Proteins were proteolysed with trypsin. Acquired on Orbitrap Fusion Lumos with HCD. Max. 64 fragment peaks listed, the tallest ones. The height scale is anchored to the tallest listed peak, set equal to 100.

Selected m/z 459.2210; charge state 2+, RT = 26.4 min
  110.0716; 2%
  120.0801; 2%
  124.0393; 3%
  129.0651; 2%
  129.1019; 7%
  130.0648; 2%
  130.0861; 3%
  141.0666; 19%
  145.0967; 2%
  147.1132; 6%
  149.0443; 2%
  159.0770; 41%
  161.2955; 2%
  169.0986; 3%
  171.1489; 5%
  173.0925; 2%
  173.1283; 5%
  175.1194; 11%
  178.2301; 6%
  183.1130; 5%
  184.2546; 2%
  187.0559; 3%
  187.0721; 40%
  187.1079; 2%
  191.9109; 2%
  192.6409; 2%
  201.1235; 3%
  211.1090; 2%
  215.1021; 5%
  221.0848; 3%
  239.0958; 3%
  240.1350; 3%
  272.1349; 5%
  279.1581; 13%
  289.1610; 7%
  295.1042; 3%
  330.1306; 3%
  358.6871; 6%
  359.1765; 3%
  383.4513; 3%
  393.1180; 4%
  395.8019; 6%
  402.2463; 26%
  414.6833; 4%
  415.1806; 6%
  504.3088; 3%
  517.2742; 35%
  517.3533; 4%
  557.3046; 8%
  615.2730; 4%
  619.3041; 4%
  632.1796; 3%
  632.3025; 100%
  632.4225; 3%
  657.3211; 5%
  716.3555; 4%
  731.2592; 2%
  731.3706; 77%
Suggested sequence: GEVDDLNR
Estimated probability: 0.99
Other possibilities: none in contention
Formula: C36H60N12O16
Monoisotopic mass: 916.4250 Da
Precursor mass error: +2.6 ppm
Backbone bonds with an ion: 6 of 7
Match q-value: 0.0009
Neutral mass: 916.427 Da
Order not fixed by the main ion series: G1-E2
Fragment annotation: {"y1": 175.1194, "y2": 289.1610, "y3": 402.2463, "y4": 517.2742, "y5": 632.3025, "y6": 731.3706, "b2": 187.0721, "y2-NH3": 272.1349, "y5-NH3": 615.2730, "a2": 159.0770, "internal-VD-CO": 187.1079, "internal-VD": 215.1021, "internal-VDD": 330.1306}